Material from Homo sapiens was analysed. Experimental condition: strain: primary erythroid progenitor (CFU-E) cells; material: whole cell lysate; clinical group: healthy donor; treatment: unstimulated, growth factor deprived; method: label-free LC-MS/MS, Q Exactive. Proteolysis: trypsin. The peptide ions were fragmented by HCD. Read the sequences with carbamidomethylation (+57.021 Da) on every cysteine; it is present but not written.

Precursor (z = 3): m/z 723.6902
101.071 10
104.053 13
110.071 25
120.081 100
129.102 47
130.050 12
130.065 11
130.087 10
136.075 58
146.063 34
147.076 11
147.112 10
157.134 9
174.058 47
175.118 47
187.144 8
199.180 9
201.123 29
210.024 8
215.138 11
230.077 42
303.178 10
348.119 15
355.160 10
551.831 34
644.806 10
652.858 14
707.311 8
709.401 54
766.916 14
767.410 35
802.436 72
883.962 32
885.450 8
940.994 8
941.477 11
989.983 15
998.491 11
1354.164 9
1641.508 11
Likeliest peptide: (ac)-MDNYADLSDTELTTLLRR
Assignment confidence: 0.99
Formula: C91H149N25O34S
Calculated monoisotopic mass: 2168.0419 Da
Error: +3.1 ppm
Protein match: Emerin (EMD, P50402)
Location: 1-18
Species: Homo sapiens
Observed mass: 2168.049 Da
Peak identities: imm M (104.053), imm Y (136.075), a1 (146.063), b1 (174.058), y1 (175.118), LT-CO internal (187.144), LS internal (201.123), LT internal (215.138), DN internal (230.077), y9++ (551.831), y11++ (652.858), y12++ (709.401), y13++ (766.916), y14++ (802.436), y15++ (883.962), y16++ (940.994), y17-NH3++ (989.983), y17++ (998.491)